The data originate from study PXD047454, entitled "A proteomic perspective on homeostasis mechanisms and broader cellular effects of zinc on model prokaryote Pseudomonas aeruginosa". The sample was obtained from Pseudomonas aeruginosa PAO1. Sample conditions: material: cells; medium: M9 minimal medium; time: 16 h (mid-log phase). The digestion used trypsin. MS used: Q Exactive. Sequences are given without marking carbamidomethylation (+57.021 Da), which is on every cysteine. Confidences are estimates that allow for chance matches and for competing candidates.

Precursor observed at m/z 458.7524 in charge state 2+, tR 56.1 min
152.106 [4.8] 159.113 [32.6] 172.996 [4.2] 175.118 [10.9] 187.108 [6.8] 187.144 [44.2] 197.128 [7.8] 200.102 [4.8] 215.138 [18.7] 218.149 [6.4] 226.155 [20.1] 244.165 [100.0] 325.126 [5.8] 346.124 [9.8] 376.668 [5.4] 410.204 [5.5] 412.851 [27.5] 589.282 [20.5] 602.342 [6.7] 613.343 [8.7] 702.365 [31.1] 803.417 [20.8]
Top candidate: LTLTEDPK 0.99
Formula: C40H69N9O15; Calculated monoisotopic mass: 915.4913 Da; Share of listed intensity explained: 68%; Cleavages seen: 4 of 7; Protein match: Ornithine carbamoyltransferase, catabolic (arcB, P08308); Protein positions: 213-220; Neutral mass: 915.490 Da
Peak identities:
a2: 187.144
b2-H2O: 197.128
b2: 215.138
y2-H2O: 226.155
y2: 244.165
int TED: 346.124
y5: 589.282
y6: 702.365
y7: 803.417